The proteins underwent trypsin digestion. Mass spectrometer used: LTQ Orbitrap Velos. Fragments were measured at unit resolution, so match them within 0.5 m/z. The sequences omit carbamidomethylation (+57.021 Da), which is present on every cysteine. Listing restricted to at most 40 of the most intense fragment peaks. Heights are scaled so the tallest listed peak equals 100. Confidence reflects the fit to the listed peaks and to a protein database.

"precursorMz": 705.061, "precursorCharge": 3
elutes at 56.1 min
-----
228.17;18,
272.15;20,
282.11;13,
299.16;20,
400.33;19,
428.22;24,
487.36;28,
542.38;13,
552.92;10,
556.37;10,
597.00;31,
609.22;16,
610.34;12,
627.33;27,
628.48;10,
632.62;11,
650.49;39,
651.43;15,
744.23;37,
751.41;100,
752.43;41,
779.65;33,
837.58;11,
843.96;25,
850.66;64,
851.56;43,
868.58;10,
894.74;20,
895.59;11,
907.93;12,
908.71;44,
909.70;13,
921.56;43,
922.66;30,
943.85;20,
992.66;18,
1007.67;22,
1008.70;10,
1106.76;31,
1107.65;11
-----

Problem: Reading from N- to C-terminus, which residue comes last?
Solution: Arginine (R)

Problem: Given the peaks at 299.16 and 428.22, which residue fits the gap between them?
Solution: Delta = 129.06; match: glutamate (E) (residue mass 129.04).

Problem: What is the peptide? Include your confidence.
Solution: NLAEKAPALVNAAVTYSKPR (99%)

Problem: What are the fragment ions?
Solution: 272.15 [y(2) +PR], 400.33 [y(3) +K], 487.36 [y(4) +S], 650.49 [y(5) +Y], 751.41 [y(6) +T], 850.66 [y(7) +V], 921.56 [y(8) +A], 992.66 [y(9) +A], 1106.76 [y(10) +N], 744.23 [y(14)²⁺], 779.65 [y(15)²⁺ +A], 843.96 [y(16)²⁺ +K], 907.93 [y(17)²⁺ +E], 943.85 [y(18)²⁺ +A], 228.17 [b(2) +NL], 299.16 [b(3) +A], 428.22 [b(4) +E], 556.37 [b(5) +K], 627.33 [b(6) +A], 1007.67 [b(10)], 597.00 [b(12)²⁺ +NA], 632.62 [b(13)²⁺ +A], 282.11 [b(3)-NH3], 628.48 [b(6) 13C], 651.43 [y(5) 13C], 752.43 [y(6) 13C], 851.56 [y(7) 13C], 922.66 [y(8) 13C], 1008.70 [b(10) 13C], 1107.65 [y(10) 13C]

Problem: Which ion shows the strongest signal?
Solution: m/z 751.41 is y(6): the last 6 residues (TYSKPR), charge 1+.

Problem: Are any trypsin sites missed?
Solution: No cut occurred after K5, so the count is 1.

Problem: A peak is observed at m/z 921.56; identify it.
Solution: The ion at m/z 921.56 is y(8), corresponding to the last 8 residues (AVTYSKPR), charge 1+.